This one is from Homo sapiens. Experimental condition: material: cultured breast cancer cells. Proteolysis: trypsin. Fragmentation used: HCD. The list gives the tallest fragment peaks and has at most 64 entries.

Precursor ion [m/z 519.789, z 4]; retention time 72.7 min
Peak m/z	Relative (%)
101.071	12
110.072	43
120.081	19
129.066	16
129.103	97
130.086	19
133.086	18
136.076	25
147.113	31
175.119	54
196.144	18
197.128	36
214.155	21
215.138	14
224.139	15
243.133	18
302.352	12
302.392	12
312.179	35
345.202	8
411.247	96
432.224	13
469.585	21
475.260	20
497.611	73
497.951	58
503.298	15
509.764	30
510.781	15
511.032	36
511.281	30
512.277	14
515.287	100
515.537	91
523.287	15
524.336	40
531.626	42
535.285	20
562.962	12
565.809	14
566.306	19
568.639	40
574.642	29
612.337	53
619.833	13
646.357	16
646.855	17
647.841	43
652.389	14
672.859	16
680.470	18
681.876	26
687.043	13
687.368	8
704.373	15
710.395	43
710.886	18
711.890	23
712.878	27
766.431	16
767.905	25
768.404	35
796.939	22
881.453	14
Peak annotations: 101.071 is a(1), 110.072 is Imm-H, 136.076 is Imm-Y, 175.119 is y(1), 214.155 is a(2), 215.138 is internal LE-28, 224.139 is b(2)-18, 243.133 is internal LE, 312.179 is y(2), 411.247 is y(3), 432.224 is y(10)(3+), 509.764 is y(8)(2+), 515.287 is precursor-18(4+), 515.537 is precursor-17(4+), 523.287 is b(5)-18, 524.336 is y(4), 531.626 is y(13)(3+), 566.306 is y(9)(2+), 574.642 is y(14)(3+), 612.337 is y(15)(3+), 646.855 is b(11)-18(2+), 647.841 is y(10)(2+), 652.389 is y(5), 704.373 is b(12)-17(2+), 711.890 is y(11)(2+), 712.878 is b(12)(2+), 766.431 is y(6), 767.905 is b(13)-18(2+), 768.404 is b(13)-17(2+), 796.939 is y(13)(2+), 881.453 is y(7)
Matches:
  QILEGLKYLHDNQIVHR (prob. 99%)
PTMs: none
Backbone bonds with an ion: 14 of 16
Protein: Mitogen-activated protein kinase kinase kinase 5 (MAP3K5, Q99683)
Residues: 786-802
Species: Homo sapiens
Residues whose order the peaks leave open: Q1-I2, G5-L6